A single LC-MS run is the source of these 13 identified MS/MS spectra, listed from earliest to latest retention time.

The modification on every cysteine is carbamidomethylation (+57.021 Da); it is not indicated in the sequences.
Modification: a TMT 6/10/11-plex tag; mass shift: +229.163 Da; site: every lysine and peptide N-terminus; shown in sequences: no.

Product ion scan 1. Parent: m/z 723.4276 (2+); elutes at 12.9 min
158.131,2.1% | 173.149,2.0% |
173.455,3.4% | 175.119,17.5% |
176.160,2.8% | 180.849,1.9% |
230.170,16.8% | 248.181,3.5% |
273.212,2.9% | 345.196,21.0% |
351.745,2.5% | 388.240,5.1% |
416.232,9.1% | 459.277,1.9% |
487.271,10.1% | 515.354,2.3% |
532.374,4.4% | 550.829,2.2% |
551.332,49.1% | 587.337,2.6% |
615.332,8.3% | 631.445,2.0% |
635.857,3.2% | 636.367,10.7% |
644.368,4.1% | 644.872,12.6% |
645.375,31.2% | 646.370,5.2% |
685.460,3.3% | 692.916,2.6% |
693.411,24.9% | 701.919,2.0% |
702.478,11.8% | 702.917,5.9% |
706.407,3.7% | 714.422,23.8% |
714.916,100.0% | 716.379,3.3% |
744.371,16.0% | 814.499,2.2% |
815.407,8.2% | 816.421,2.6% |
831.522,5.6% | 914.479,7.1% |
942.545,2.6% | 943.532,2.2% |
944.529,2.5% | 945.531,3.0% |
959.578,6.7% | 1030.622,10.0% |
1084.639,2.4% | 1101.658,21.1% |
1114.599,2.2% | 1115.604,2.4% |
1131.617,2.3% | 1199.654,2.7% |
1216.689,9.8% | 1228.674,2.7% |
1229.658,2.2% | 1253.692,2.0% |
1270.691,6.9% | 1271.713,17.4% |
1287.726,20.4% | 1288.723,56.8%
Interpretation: DAAQEAVKR
Reliability: firm
Other contenders: none
Modified residues: only the fixed ones | Calculated mass: 1444.8404 Da | Intensity explained: 60% | Backbone bonds with an ion: 8 of 8 | Residues whose order the peaks leave open: none
Fragment annotation:
  175.119 y1
  230.170 tag ion
  345.196 b1
  351.745 y4++
  388.240 a2
  416.232 b2
  459.277 a3
  487.271 b3
  515.354 y2-NH3
  532.374 y2
  551.332 y8++
  587.337 a4
  615.332 b4
  631.445 y3
  636.367 b8++
  685.460 y4-NH3
  702.478 y4
  714.422 precursor-H2O++
  714.916 precursor-NH3++
  716.379 a5
  744.371 b5
  814.499 y5-NH3
  815.407 b6
  831.522 y5
  914.479 b7
  942.545 y6-NH3
  959.578 y6
  1030.622 y7
  1084.639 y8-NH3
  1101.658 y8

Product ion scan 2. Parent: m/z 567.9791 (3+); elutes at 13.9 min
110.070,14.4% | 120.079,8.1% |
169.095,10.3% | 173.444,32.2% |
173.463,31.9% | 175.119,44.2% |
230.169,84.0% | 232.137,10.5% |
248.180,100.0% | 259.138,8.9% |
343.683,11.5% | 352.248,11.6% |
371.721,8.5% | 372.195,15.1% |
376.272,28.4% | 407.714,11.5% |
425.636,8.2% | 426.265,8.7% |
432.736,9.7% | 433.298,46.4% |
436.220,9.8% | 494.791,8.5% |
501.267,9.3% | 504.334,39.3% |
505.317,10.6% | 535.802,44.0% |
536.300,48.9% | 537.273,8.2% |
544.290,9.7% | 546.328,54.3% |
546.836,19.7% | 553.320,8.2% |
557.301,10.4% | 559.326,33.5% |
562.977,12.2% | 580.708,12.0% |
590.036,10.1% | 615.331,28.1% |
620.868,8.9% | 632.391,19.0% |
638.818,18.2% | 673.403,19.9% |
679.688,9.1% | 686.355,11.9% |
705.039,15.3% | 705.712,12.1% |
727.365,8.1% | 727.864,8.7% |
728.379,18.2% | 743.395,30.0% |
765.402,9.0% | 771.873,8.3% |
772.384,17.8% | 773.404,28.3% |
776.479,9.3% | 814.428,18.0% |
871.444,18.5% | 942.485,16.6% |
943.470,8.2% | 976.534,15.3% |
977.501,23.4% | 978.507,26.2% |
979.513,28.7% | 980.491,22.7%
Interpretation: DAAAGAGAGAQQAGK
Reliability: firm
Other contenders: none
Modified residues: only the fixed ones | Calculated mass: 1700.9211 Da | Intensity explained: 33% | Backbone bonds with an ion: 10 of 14 | Residues whose order the peaks leave open: D1-G5
Fragment annotation:
  230.169 tag ion
  376.272 y1
  433.298 y2
  504.334 y3
  535.802 y10-NH3++
  536.300 y10-NH3++ iso1
  615.331 b5
  632.391 y4
  686.355 b6
  743.395 b7
  814.428 b8
  871.444 b9
  942.485 b10

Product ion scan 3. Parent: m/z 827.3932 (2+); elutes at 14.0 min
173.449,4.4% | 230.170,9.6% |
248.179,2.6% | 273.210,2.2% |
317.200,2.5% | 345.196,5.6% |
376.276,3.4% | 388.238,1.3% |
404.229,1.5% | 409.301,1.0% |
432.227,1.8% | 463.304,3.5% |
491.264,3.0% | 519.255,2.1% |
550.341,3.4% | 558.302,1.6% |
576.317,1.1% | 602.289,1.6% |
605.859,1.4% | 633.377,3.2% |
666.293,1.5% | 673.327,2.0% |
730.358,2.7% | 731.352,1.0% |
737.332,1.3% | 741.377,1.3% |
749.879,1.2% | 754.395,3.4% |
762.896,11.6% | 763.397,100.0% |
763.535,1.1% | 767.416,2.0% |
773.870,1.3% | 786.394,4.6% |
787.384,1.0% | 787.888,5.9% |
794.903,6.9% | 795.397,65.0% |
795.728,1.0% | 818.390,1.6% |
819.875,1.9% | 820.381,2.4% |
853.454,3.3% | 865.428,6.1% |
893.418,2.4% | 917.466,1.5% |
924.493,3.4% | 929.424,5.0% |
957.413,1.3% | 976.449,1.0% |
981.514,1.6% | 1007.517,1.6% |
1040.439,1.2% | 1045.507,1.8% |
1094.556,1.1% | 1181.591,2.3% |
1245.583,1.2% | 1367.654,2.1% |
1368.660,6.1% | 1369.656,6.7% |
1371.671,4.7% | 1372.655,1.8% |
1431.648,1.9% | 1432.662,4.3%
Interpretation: DSSM(+15.99)AGYM(+15.99)SSK
Reliability: good
Other contenders: none
Modified residues: oxidation on M4 and oxidation on M8 | Calculated mass: 1652.7792 Da | Intensity explained: 38% | Backbone bonds with an ion: 9 of 10 | Residues whose order the peaks leave open: G6-Y7
Fragment annotation:
  230.170 tag ion
  317.200 a1
  345.196 b1
  376.276 y1
  404.229 a2
  432.227 b2
  463.304 y2
  491.264 a3
  519.255 b3
  550.341 y3
  633.377 y4-CH4SO
  666.293 b4
  730.358 b6-CH4SO
  737.332 b5
  795.397 precursor-CH4SO++
  818.390 precursor-H2O++
  853.454 y6-CH4SO
  893.418 b7-CH4SO
  917.466 y6
  924.493 y7-CH4SO
  929.424 a7
  957.413 b7

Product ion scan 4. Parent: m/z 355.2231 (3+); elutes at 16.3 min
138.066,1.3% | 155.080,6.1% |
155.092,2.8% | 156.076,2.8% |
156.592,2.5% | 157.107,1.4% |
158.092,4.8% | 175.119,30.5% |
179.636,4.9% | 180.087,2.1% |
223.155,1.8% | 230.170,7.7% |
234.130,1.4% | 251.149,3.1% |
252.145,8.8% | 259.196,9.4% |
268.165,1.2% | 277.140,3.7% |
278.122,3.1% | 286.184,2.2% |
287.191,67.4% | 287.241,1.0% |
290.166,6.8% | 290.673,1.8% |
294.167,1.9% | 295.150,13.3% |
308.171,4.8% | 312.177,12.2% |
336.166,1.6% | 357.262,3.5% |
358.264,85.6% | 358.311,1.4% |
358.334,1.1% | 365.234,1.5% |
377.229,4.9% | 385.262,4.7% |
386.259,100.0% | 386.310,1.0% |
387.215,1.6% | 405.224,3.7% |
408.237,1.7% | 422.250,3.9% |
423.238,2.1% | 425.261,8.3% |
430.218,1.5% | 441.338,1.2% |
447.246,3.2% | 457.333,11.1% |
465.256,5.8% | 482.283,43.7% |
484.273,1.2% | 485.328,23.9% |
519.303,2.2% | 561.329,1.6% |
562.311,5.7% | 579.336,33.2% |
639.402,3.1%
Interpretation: GVVPGLHR
Reliability: firm
Other contenders: none
Modified residues: only the fixed ones | Calculated mass: 1062.6501 Da | Intensity explained: 86% | Backbone bonds with an ion: 7 of 7 | Residues whose order the peaks leave open: none
Fragment annotation:
  155.080 int PG
  156.592 y2++
  157.107 y1-H2O
  158.092 y1-NH3
  175.119 y1
  223.155 int LH-CO
  230.170 tag ion
  251.149 int LH
  259.196 a1
  268.165 int PGL
  287.191 b1
  294.167 y2-H2O
  295.150 y2-NH3
  308.171 int GLH
  312.177 y2
  358.264 a2
  386.259 b2
  405.224 int PGLH
  408.237 y3-NH3
  425.261 y3
  457.333 a3
  465.256 y4-NH3
  482.283 y4
  485.328 b3
  562.311 y5-NH3
  579.336 y5
  639.402 b5

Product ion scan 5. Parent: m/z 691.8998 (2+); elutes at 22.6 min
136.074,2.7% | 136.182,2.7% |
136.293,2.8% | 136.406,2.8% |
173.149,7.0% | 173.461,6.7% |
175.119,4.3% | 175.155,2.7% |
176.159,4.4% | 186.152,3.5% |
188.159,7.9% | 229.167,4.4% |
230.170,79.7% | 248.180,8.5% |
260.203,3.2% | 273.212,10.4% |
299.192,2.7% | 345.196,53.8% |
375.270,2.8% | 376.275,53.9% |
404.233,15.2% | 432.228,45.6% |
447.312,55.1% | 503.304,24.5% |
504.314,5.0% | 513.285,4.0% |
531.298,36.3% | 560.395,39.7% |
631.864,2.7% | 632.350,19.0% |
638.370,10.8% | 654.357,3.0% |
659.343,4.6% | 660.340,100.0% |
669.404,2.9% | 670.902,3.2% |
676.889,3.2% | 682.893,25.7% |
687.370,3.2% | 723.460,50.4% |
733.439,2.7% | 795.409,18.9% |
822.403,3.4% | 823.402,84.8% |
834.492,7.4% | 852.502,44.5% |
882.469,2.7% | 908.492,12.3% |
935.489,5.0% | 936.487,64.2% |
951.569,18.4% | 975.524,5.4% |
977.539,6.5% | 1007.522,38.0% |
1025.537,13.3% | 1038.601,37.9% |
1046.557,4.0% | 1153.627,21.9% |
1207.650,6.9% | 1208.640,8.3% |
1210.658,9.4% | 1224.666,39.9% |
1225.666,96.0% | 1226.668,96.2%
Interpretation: DSVEYLAK
Reliability: firm
Other contenders: none
Modified residues: only the fixed ones | Calculated mass: 1381.7859 Da | Intensity explained: 67% | Backbone bonds with an ion: 7 of 7 | Residues whose order the peaks leave open: none
Fragment annotation:
  136.074 immonium Y
  230.170 tag ion
  345.196 b1
  376.275 y1
  404.233 a2
  432.228 b2
  447.312 y2
  503.304 a3
  513.285 b3-H2O
  531.298 b3
  560.395 y3
  660.340 b4
  682.893 precursor-H2O++
  723.460 y4
  795.409 a5
  823.402 b5
  834.492 y5-H2O
  852.502 y5
  908.492 a6
  936.487 b6
  951.569 y6
  1007.522 b7
  1038.601 y7

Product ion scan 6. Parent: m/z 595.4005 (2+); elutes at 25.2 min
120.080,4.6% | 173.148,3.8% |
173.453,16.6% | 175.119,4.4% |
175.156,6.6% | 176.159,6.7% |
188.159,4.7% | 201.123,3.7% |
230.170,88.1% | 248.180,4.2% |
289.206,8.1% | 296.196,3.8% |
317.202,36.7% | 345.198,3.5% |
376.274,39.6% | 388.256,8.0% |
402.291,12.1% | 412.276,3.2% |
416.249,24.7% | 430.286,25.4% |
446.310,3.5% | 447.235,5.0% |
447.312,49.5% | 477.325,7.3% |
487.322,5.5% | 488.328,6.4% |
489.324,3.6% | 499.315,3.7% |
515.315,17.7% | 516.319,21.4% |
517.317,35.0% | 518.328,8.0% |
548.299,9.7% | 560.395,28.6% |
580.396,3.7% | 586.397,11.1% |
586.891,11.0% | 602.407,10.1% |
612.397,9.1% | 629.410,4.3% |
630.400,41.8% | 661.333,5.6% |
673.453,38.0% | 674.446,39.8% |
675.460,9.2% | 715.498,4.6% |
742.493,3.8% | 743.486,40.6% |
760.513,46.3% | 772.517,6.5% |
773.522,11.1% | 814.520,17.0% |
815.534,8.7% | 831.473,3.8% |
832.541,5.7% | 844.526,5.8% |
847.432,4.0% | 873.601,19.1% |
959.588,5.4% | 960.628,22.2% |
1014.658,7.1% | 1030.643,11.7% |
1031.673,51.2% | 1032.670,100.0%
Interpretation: SISLIAK
Reliability: firm
Other contenders: none
Modified residues: only the fixed ones | Calculated mass: 1188.7848 Da | Intensity explained: 51% | Backbone bonds with an ion: 6 of 6 | Residues whose order the peaks leave open: none
Fragment annotation:
  201.123 int IS
  230.170 tag ion
  289.206 a1
  317.202 b1
  376.274 y1
  402.291 a2
  412.276 b2-H2O
  430.286 b2
  447.312 y2
  489.324 a3
  517.317 b3
  560.395 y3
  586.397 precursor-H2O++
  586.891 precursor-NH3++
  602.407 a4
  612.397 b4-H2O
  630.400 b4
  742.493 y5-H2O
  743.486 b5
  760.513 y5
  814.520 b6
  873.601 y6

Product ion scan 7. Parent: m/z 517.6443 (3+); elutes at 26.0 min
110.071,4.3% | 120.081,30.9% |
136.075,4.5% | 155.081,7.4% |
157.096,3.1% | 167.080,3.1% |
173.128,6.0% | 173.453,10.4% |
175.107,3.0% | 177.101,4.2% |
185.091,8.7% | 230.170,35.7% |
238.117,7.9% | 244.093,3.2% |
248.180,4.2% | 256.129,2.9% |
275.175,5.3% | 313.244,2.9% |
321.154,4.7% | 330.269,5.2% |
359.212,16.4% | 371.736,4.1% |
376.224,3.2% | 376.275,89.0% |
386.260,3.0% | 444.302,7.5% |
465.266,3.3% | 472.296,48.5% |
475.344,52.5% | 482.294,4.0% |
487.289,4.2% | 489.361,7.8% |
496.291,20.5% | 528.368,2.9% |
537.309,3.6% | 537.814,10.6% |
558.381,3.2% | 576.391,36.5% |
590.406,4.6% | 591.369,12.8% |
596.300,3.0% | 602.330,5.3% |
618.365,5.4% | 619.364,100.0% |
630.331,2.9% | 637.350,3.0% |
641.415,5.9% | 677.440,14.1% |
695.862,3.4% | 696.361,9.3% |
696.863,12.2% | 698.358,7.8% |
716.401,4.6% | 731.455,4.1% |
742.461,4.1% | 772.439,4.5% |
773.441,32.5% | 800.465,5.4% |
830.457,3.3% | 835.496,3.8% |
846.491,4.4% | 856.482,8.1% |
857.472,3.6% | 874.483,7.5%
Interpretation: ELFPGTTTVK
Reliability: firm
Other contenders: none
Modified residues: only the fixed ones | Calculated mass: 1549.9121 Da | Intensity explained: 69% | Backbone bonds with an ion: 8 of 9 | Residues whose order the peaks leave open: P4-G5
Fragment annotation:
  120.081 immonium F
  155.081 int PG
  230.170 tag ion
  238.117 int PGT-H2O
  256.129 int PGT
  359.212 b1
  376.275 y1
  444.302 a2
  472.296 b2
  475.344 y2
  558.381 y3-H2O
  576.391 y3
  591.369 a3
  619.364 b3
  677.440 y4
  773.441 b5
  846.491 a6
  856.482 b6-H2O
  874.483 b6

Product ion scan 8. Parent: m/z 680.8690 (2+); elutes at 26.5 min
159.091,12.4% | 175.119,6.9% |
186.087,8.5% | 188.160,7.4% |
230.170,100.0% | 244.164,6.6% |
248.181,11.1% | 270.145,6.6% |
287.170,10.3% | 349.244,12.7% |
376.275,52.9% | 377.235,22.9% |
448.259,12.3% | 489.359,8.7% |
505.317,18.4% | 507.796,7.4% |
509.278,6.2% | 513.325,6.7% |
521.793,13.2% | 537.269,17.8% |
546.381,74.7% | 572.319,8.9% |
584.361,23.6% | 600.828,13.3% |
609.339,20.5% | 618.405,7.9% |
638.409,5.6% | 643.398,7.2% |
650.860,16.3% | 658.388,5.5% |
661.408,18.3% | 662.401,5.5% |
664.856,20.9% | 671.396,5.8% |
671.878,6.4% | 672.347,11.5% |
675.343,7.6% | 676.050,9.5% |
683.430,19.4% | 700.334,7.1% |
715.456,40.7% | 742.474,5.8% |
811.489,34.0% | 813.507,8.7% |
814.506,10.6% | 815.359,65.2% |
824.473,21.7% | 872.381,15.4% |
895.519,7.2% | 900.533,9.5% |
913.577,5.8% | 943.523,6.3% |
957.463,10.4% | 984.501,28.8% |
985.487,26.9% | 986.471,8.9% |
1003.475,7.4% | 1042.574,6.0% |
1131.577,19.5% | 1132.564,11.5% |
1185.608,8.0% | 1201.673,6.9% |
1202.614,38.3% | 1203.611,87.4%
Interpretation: FCYDGLK
Reliability: firm
Other contenders: none
Modified residues: only the fixed ones | Calculated mass: 1359.7263 Da | Intensity explained: 40% | Backbone bonds with an ion: 6 of 6 | Residues whose order the peaks leave open: none
Fragment annotation:
  230.170 tag ion
  349.244 a1
  376.275 y1
  377.235 b1
  489.359 y2
  509.278 a2
  537.269 b2
  546.381 y3
  643.398 y4-H2O
  661.408 y4
  700.334 b3
  815.359 b4
  824.473 y5
  872.381 b5
  984.501 y6

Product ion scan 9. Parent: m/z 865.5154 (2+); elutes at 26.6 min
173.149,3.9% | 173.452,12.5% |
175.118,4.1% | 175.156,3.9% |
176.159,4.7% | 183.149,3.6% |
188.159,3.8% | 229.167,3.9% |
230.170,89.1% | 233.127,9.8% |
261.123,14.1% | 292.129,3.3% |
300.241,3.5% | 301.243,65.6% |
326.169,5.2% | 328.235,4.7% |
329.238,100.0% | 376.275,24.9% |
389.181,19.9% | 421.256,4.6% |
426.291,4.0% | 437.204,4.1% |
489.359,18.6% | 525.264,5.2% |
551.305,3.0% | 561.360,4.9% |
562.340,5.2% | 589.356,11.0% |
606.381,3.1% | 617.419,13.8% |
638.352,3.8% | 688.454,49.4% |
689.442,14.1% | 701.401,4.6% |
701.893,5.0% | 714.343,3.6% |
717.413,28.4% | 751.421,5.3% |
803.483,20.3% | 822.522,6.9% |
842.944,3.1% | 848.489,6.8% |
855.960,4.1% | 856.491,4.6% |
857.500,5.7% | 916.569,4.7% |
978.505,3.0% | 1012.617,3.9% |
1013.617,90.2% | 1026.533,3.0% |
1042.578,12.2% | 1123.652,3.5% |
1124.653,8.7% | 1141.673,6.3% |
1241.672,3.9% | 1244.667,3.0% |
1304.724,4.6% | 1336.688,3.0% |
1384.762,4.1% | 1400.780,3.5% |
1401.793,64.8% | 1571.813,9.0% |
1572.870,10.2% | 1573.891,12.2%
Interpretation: VPYQPIDAQLK
Reliability: firm
Other contenders: none
Modified residues: only the fixed ones | Calculated mass: 1729.0180 Da | Intensity explained: 80% | Backbone bonds with an ion: 10 of 10 | Residues whose order the peaks leave open: none
Fragment annotation:
  230.170 tag ion
  233.127 int PY-CO
  261.123 int PY
  292.129 int YQ
  301.243 a1
  326.169 int PID
  329.238 b1
  376.275 y1
  389.181 int PYQ
  426.291 b2
  489.359 y2
  525.264 int PIDAQ
  561.360 a3
  562.340 y8-H2O++
  589.356 b3
  617.419 y3
  638.352 int PIDAQL
  688.454 y4
  701.401 y10++
  714.343 int PYQPID
  717.413 b4
  803.483 y5
  916.569 y6
  1013.617 y7
  1042.578 b7
  1124.653 y8-NH3
  1141.673 y8
  1241.672 b9
  1384.762 y10-NH3
  1401.793 y10

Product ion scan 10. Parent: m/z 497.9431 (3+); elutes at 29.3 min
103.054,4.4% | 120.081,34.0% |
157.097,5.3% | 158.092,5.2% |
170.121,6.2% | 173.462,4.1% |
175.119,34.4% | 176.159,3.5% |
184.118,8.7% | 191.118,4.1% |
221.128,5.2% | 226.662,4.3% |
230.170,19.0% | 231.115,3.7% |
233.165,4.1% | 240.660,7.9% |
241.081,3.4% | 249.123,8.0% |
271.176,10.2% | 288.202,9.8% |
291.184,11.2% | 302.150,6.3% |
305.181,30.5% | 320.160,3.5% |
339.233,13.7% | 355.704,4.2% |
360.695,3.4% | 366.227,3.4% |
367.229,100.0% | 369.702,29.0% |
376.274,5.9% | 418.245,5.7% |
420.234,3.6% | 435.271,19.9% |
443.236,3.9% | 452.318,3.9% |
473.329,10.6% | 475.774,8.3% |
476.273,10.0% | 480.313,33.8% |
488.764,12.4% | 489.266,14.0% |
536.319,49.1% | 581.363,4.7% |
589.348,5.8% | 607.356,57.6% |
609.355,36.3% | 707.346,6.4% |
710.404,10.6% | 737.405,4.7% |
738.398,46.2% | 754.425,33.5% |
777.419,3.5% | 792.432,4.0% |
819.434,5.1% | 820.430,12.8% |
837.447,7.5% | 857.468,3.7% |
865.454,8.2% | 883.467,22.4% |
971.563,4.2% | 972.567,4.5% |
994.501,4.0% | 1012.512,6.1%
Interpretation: HLEEFATFLR
Reliability: firm
Other contenders: none
Modified residues: only the fixed ones | Calculated mass: 1490.8085 Da | Intensity explained: 79% | Backbone bonds with an ion: 9 of 9 | Residues whose order the peaks leave open: none
Fragment annotation:
  120.081 immonium F
  158.092 y1-NH3
  175.119 y1
  184.118 b1++
  221.128 int TF-CO
  230.170 tag ion
  240.660 b2++
  249.123 int TF
  271.176 y2-NH3
  288.202 y2
  302.150 int FAT-H2O
  305.181 b3++
  320.160 int FAT
  339.233 a1
  360.695 b4-H2O++
  367.229 b1
  369.702 b4++
  418.245 y3-NH3
  435.271 y3
  443.236 b5++
  452.318 a2
  480.313 b2
  536.319 y4
  581.363 a3
  589.348 y5-H2O
  607.356 y5
  609.355 b3
  710.404 a4
  738.398 b4
  754.425 y6
  865.454 y7-H2O
  883.467 y7
  994.501 y8-H2O
  1012.512 y8

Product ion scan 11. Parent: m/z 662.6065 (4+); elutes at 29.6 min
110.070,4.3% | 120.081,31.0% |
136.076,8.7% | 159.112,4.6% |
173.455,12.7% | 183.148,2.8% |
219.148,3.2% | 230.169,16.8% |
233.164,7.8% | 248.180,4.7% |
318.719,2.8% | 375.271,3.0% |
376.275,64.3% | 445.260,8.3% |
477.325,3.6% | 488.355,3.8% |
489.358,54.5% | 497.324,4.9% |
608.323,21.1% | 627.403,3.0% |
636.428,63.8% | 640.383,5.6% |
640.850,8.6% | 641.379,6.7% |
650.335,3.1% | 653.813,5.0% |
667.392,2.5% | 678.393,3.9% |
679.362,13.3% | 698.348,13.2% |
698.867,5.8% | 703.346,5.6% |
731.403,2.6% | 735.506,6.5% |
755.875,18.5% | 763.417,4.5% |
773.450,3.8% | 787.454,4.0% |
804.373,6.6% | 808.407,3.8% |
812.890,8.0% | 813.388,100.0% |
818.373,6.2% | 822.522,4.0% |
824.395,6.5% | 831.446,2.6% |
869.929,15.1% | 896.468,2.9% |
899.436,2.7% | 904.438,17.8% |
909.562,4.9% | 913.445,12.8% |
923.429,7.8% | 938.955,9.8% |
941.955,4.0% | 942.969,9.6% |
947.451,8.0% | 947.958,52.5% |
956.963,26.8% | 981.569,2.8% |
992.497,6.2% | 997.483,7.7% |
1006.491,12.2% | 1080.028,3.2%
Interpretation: SAGYAEDKDDDLSSVFLK
Reliability: firm
Other contenders: none
Modified residues: only the fixed ones | Calculated mass: 2646.3997 Da | Intensity explained: 75% | Backbone bonds with an ion: 14 of 17 | Residues whose order the peaks leave open: S1-G3
Fragment annotation:
  120.081 immonium F
  136.076 immonium Y
  230.169 tag ion
  318.719 y3++
  376.275 y1
  445.260 b3
  489.358 y2
  608.323 b4
  636.428 y3
  640.850 b8++
  679.362 b5
  703.346 int DKDD
  755.875 b10++
  804.373 b11-H2O++
  808.407 b6
  813.388 b11++
  822.522 y5
  869.929 b12++
  904.438 b13-H2O++
  909.562 y6
  913.445 b13++
  923.429 b7
  947.958 b14-H2O++
  956.963 b14++
  997.483 b15-H2O++
  1006.491 b15++
  1080.028 b16++

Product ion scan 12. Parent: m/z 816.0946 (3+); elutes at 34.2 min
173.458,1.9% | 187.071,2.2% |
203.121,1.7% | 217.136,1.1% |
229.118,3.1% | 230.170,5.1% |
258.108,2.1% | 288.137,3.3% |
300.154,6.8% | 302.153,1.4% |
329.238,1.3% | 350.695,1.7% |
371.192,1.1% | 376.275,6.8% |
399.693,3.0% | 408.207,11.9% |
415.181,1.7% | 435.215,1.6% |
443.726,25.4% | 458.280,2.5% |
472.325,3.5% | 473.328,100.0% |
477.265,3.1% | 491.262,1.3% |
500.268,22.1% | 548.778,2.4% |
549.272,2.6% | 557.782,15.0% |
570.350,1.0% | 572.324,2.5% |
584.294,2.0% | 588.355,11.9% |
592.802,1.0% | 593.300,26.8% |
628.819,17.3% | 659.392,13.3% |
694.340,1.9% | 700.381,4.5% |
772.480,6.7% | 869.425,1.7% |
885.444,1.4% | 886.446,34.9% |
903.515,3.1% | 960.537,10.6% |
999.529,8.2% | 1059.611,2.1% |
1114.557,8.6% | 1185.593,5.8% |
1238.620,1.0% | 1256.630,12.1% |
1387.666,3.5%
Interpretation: VENQDAIDAAMVGMLADPK
Reliability: firm
Other contenders: none
Modified residues: only the fixed ones | Calculated mass: 2445.2649 Da | Intensity explained: 64% | Backbone bonds with an ion: 17 of 18 | Residues whose order the peaks leave open: D5-A6
Fragment annotation:
  187.071 int DA
  229.118 int ID
  230.170 tag ion
  258.108 int DAA
  288.137 int MVG
  300.154 int DAI
  302.153 int AMV
  329.238 b1
  371.192 int AIDA
  376.275 y1
  415.181 int DAID
  458.280 b2
  473.328 y2
  570.350 y3-H2O
  572.324 b3
  588.355 y3
  659.392 y4
  700.381 b4
  772.480 y5
  869.425 b6-NH3
  886.446 b6
  903.515 y6
  960.537 y7
  999.529 b7
  1059.611 y8
  1114.557 b8
  1185.593 b9
  1238.620 b10-H2O
  1256.630 b10
  1387.666 b11

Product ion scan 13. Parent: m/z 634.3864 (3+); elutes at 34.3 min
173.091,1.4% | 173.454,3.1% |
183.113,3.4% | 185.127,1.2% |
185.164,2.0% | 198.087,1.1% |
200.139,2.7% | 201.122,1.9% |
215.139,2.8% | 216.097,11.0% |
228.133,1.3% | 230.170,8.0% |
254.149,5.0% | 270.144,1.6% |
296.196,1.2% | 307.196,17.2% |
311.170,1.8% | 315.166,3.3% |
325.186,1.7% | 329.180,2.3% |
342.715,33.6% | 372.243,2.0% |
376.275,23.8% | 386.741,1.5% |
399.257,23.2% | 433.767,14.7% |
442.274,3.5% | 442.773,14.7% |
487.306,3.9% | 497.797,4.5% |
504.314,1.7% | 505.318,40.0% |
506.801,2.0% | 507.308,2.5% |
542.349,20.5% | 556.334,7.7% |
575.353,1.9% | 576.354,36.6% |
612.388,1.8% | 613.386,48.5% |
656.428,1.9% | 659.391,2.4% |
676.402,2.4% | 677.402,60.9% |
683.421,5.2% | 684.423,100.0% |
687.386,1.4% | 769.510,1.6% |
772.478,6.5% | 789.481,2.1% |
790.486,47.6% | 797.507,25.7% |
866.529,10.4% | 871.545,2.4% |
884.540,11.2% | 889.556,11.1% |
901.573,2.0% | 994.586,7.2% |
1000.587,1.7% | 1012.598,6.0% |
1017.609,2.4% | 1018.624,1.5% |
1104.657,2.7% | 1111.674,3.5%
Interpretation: AAAVAALSQVLTAEK
Reliability: firm
Other contenders: none
Modified residues: only the fixed ones | Calculated mass: 1900.1399 Da | Intensity explained: 76% | Backbone bonds with an ion: 12 of 14 | Residues whose order the peaks leave open: A1-A2, A3-V4
Fragment annotation:
  173.091 int TA
  183.113 int LS-H2O
  185.127 int AL
  198.087 int SQ-H2O
  200.139 int QV-CO
  201.122 int LS
  215.139 int LT
  216.097 int SQ
  228.133 int QV
  230.170 tag ion
  311.170 int LSQ-H2O
  315.166 int SQV
  329.180 int LSQ
  372.243 b2
  376.275 y1
  386.741 y5-H2O++
  487.306 y2-H2O
  505.318 y2
  542.349 b4
  576.354 y3
  613.386 b5
  656.428 a6
  659.391 y4-H2O
  677.402 y4
  684.423 b6
  769.510 a7
  772.478 y5-H2O
  790.486 y5
  797.507 b7
  866.529 b8-H2O
  871.545 y6-H2O
  884.540 b8
  889.556 y6
  994.586 b9-H2O
  1000.587 y7-NH3
  1012.598 b9
  1017.609 y7
  1111.674 b10

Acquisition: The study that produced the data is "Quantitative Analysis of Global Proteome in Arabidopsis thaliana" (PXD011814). Sample origin: Arabidopsis thaliana. Liquid nitrogen grinding, urea lysis, TCA precipitation, trypsin digestion, TMT 6-plex labelling, high pH RP-HPLC into 18 fractions, nanoLC-MS/MS on Q Exactive with EASY-nLC 1000. Recorded for this sample: material: seedling. Enzymatic digestion was performed using trypsin. Spectra were acquired by HCD fragmentation; the instrument was Q Exactive.